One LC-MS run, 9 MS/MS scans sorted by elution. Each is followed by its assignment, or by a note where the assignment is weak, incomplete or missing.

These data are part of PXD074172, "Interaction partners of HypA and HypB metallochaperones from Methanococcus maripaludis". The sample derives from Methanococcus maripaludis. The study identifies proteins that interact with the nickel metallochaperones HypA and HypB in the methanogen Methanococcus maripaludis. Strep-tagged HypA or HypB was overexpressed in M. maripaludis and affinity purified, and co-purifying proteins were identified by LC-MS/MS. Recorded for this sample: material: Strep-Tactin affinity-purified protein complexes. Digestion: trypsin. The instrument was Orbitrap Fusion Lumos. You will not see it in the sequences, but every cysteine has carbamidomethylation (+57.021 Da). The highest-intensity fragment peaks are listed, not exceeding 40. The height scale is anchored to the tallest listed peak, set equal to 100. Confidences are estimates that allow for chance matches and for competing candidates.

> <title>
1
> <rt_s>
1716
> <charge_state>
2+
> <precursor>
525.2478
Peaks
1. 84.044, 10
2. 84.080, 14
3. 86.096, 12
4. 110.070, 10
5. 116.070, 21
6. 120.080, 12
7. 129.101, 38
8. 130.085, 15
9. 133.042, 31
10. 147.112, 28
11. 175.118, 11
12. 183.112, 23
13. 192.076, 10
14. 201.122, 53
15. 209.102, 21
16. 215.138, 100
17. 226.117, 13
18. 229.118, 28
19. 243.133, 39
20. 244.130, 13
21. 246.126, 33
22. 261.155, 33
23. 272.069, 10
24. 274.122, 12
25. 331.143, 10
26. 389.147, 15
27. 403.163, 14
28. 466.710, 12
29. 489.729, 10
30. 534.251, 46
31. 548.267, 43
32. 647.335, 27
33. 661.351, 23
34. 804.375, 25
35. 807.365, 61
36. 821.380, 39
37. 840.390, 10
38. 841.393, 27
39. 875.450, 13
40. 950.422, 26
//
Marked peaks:
ion	m/z
y1	147.112
y2	261.155
y5	534.251
y6	647.335
y7	807.365
y8	950.422
b2	243.133
b3	403.163
y1-H2O	129.101
y1-NH3	130.085
y2-NH3	244.130
y8-H2O++	466.710
a2	215.138
int. CL-CO	246.126
int. CL	274.122
int. CLG	331.143
Imm-E-H2O	84.044
Imm-K-NH3	84.080
Imm-L/I	86.096
Imm-C(cam)	133.042
Best hit: VE(me)CLGSENK
Est. probability: 50%
Other possibilities: VECLGSE(me)NK - 35%
Localization is not certain.
From protein: A-type ATP synthase subunit A (atpA, Q6LYE7)
Protein's organism: Methanococcus maripaludis

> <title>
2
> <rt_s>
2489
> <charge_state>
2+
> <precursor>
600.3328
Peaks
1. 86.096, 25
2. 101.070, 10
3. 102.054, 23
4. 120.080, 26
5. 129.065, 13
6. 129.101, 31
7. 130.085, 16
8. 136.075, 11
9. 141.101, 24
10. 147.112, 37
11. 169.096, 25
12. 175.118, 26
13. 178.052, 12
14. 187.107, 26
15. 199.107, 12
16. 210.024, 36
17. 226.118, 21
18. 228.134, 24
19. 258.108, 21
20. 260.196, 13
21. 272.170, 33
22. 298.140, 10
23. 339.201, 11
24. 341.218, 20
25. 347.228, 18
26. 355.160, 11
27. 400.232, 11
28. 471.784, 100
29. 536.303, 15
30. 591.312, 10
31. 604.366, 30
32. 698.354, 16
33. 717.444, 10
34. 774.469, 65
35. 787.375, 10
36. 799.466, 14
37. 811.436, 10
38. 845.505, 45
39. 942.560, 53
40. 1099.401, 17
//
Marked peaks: none
Best hit: no peptide assigned

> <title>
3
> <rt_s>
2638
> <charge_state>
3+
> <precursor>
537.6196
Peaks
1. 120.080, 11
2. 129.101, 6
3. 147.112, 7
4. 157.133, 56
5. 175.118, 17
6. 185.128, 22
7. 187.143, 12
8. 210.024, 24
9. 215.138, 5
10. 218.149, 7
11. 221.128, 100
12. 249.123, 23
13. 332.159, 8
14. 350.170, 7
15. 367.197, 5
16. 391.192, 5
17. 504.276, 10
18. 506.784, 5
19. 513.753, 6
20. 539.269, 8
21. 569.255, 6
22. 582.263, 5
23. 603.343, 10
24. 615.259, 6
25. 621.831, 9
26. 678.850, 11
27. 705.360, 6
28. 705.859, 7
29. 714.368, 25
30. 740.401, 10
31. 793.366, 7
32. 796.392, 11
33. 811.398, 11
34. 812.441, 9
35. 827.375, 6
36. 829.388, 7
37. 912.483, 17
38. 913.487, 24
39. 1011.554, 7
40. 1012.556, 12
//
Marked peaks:
ion	m/z
y1	175.118
y3	391.192
y4	504.276
y5	603.343
y6	740.401
y8	912.483
y9	1011.554
b2	185.128
a2	157.133
Best hit: ALAN(deam)TQVTAHVITDR
Est. probability: 50%
Other possibilities: ALANTQ(deam)VTAHVITDR - 45%
Localization is not certain.
From protein: Methanogen extracellular protein (TIGR04279 family) (MMP0369, Q6M0A2)
Protein's organism: Methanococcus maripaludis

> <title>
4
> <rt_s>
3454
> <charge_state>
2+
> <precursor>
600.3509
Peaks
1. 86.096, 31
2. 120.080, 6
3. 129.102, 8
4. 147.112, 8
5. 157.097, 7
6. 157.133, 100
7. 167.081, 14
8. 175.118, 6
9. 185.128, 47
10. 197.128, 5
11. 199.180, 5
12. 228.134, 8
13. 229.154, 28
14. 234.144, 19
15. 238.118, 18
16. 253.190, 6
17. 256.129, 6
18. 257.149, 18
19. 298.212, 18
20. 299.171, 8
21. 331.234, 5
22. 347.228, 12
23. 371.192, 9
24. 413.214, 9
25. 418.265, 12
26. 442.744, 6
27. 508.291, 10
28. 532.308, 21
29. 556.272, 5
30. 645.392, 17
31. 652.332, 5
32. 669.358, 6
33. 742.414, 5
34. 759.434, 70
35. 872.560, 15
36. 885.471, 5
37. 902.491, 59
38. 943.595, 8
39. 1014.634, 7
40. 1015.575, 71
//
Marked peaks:
ion	m/z
y1	147.112
y2	234.144
y3	347.228
y4	418.265
y5	532.308
y6	645.392
y7	759.434
y8	902.491
y9	1015.575
y9++	508.291
b2	185.128
b3	298.212
y1-H2O	129.102
y7-NH3	742.414
y8-NH3	885.471
y8-H2O++	442.744
a2	157.133
int. NL	228.134
int. LE(me)-CO	229.154
int. LE(me)	257.149
int. LNA	299.171
int. LE(me)N	371.192
int. NLNA	413.214
Imm-L/I	86.096
Best hit: AILE(me)NLNALSK
Est. probability: 90%
Other possibilities: none found
Precursor mass error: -4.1 ppm
Explained intensity: 83%

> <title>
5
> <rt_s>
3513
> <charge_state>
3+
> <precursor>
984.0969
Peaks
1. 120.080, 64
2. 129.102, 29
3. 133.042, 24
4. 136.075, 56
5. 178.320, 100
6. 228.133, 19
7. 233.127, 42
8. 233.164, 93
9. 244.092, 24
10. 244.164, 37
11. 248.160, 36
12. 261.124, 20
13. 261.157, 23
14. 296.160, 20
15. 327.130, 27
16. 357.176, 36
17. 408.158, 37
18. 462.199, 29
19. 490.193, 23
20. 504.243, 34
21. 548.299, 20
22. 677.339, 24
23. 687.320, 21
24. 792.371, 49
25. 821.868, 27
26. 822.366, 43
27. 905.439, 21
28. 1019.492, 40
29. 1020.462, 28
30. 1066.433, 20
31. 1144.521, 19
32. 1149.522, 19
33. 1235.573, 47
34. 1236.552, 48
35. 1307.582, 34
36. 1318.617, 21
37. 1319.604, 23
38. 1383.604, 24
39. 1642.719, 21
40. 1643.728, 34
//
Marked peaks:
ion	m/z
y2	248.160
y5	548.299
y6	677.339
y7	792.371
y10	1149.522
y11	1236.552
y12	1383.604
b2	261.157
b4	504.243
b10	1144.521
b11	1307.582
y1-H2O	129.102
a2	233.164
int. LN	228.133
int. YP-CO	233.127
int. NE	244.092
int. YP	261.124
int. NPD	327.130
int. LNE	357.176
int. PYM(ox)	408.158
int. PDNY	490.193
Imm-F	120.080
Imm-Y	136.075
Best hit: FLNELSNPDNYPYM(ox)SEN(deam)IDENSVTK
Est. probability: 80%
Other possibilities: none found

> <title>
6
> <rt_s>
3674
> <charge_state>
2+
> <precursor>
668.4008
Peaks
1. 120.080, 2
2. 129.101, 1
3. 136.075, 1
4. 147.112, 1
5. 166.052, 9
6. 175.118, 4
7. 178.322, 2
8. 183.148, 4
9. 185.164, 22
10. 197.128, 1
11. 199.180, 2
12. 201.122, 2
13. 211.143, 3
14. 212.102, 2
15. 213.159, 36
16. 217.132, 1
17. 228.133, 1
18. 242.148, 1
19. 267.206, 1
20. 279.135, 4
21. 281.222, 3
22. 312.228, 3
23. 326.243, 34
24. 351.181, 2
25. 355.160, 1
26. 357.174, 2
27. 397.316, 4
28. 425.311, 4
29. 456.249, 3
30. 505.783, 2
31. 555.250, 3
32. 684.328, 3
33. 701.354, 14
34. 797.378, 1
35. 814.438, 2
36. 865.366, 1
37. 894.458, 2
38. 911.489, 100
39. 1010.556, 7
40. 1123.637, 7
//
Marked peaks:
ion	m/z
y1	175.118
y6	701.354
y6++	351.181
y7	814.438
y8	911.489
y8++	456.249
y9	1010.556
y9++	505.783
y10	1123.637
b2	213.159
b3	326.243
b4	425.311
y6-NH3	684.328
y8-NH3	894.458
a2	185.164
a4	397.316
int. PI-CO	183.148
int. VP	197.128
int. PI	211.143
int. PN	212.102
int. VLV	312.228
int. PNE(me)	355.160
Best hit: IVLVPIPNE(me)TAR
Est. probability: 85%
Other possibilities: none found
Precursor mass error: -3.8 ppm
Explained intensity: 87%

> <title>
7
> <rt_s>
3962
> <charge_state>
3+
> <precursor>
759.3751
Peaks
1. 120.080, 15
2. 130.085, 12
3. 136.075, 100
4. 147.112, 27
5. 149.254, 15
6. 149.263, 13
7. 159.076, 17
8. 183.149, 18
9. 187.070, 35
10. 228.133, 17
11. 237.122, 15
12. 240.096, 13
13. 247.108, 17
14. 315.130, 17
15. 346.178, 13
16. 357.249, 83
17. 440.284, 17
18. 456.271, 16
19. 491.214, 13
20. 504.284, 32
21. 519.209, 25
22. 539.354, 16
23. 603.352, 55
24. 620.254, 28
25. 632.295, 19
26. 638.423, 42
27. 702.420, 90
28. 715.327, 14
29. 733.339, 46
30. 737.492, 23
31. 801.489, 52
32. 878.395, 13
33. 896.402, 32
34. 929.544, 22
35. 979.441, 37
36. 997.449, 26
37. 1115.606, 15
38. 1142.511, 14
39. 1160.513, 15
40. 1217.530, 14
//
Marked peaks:
ion	m/z
y1	147.112
y3	357.249
y4	504.284
y5	603.352
y6	702.420
y7	801.489
y8	929.544
y10	1115.606
b4	491.214
b5	620.254
b6	733.339
b7	896.402
b8	997.449
b9	1160.513
b10	1217.530
y1-NH3	130.085
y4-CH4SO	440.284
y5-CH4SO	539.354
y6-CH4SO	638.423
y7-CH4SO	737.492
b6-H2O	715.327
b7-H2O	878.395
b8-H2O	979.441
b9-H2O	1142.511
int. GE-CO	159.076
int. GE	187.070
int. QV	228.133
int. VM(ox)	247.108
int. GEQ	315.130
int. VVM(ox)	346.178
int. PEYE	519.209
int. PEYEI	632.295
Imm-Y	136.075
Best hit: TPEYEIYTYGEQVVVM(ox)PIK as its M+1 isotope
Est. probability: 98%
Other possibilities: none found
Explained intensity: 90%

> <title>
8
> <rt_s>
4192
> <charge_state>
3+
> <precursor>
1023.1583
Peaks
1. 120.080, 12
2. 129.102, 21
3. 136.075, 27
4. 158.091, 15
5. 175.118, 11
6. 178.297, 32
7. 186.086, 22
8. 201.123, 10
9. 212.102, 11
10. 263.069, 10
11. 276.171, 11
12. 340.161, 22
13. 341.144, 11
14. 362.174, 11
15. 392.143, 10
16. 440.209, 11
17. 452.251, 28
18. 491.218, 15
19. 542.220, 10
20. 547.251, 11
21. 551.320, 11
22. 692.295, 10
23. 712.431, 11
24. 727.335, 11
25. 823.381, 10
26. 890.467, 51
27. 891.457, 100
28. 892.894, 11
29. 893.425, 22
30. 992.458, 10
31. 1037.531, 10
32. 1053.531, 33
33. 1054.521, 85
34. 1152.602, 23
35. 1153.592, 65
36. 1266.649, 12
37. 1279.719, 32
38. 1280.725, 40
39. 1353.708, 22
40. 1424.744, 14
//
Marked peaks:
ion	m/z
y4	452.251
y5	551.320
y8	891.457
y9	1054.521
y10	1153.592
y12	1353.708
y13	1424.744
b2	186.086
y1-H2O	129.102
y2-H2O	276.171
b6-NH3	542.220
b17-NH3++	892.894
a2	158.091
int. SI	201.123
int. PN	212.102
int. DM(ox)	263.069
int. PNQ(deam)	341.144
Imm-F	120.080
Imm-Y	136.075
Best hit: NAGSQTFDIGKDM(ox)VYASIVYPNQ(deam)VSAFK
Est. probability: 45%
Other possibilities: NAGSQTFDIGKDM(ox)VYASIVYPN(deam)QVSAFK - 40%
Localization is not certain.

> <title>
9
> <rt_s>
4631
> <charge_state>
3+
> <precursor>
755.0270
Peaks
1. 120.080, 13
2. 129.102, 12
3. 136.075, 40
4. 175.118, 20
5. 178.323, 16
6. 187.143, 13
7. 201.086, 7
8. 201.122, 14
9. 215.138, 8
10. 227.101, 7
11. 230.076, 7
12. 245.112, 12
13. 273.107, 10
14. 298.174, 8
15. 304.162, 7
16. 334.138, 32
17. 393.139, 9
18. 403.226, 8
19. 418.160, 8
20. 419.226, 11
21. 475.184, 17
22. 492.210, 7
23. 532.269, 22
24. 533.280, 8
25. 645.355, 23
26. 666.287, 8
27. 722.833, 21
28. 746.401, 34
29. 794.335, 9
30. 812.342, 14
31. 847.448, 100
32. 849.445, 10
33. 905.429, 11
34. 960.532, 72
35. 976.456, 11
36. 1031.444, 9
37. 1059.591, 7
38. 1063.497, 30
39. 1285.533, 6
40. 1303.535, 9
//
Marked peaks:
ion	m/z
y1	175.118
y2	304.162
y3	403.226
y4	532.269
y5	645.355
y6	746.401
y7	847.448
y8	960.532
y9	1059.591
b2	273.107
b7	812.342
b11	1303.535
b3-H2O	418.160
b4-H2O	475.184
b7-H2O	794.335
b11-H2O	1285.533
a2	245.112
int. IT-CO	187.143
int. IT	215.138
int. DN	230.076
int. YDN	393.139
int. VYDN	492.210
Imm-Y	136.075
Best hit: E(me)EYGYGVYDNVITTLEVER
Est. probability: 45%
Other possibilities: EE(me)YGYGVYDNVITTLEVER - 45%
Localization is not certain.
From protein: H(2)/formate:CoB-CoM heterodisulfide,ferredoxin reductase subunit A (hdrA, Q6LWL2)
Protein's organism: Methanococcus maripaludis